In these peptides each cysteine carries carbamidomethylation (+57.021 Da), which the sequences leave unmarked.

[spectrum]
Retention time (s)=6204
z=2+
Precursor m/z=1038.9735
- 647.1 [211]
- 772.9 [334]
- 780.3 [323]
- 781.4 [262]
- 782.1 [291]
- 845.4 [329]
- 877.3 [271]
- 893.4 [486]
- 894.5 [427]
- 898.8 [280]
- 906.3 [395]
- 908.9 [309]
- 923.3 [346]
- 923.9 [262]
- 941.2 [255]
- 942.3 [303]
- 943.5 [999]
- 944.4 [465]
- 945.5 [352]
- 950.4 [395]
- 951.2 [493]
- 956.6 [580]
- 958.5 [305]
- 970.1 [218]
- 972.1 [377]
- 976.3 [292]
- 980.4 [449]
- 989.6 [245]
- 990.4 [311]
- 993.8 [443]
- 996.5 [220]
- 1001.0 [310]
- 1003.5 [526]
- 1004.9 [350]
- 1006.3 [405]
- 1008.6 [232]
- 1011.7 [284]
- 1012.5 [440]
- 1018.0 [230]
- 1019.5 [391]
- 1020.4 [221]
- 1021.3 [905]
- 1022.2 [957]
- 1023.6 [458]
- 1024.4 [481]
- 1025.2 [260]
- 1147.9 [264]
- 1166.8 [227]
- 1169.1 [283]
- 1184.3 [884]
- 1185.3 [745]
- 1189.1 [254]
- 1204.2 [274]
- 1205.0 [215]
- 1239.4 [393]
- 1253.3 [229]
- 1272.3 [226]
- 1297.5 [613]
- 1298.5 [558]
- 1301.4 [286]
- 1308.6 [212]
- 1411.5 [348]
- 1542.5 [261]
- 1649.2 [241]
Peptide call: VYCIMLLCFTEDELDR, fairly high, 90%
Modified residues: only the fixed ones
Monoisotopic mass: 2075.9366 Da
Mass error: -2.0 ppm
Matched intensity: 22%
Bond coverage: 7 of 15
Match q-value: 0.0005
Source protein: Uncharacterized protein (PIBRA_LOCUS3682, A0A9P0X7R9)
Residues: 215-230
Neutral mass: 2075.932 Da
Order not shown by the fragments: Y2-L6, D12-R16
Assignments: 647.1 y5, 780.3 b6, 877.3 y7, 893.4 b7, 989.6 y15^2+, 1024.4 y8, 1025.2 y8 M+1, 1184.3 y9, 1185.3 y9 M+1, 1297.5 y10, 1298.5 y10 M+1, 1301.4 b10

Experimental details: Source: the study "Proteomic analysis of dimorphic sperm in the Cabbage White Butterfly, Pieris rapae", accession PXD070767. Organism: Pieris rapae rapae. Conditions of this sample: health: wild-caught adult male. The proteins underwent trypsin digestion. Tandem mass spectra were obtained on Orbitrap Fusion Lumos by means of CID fragmentation. Fragment masses are of low resolution, good to about 0.5 m/z.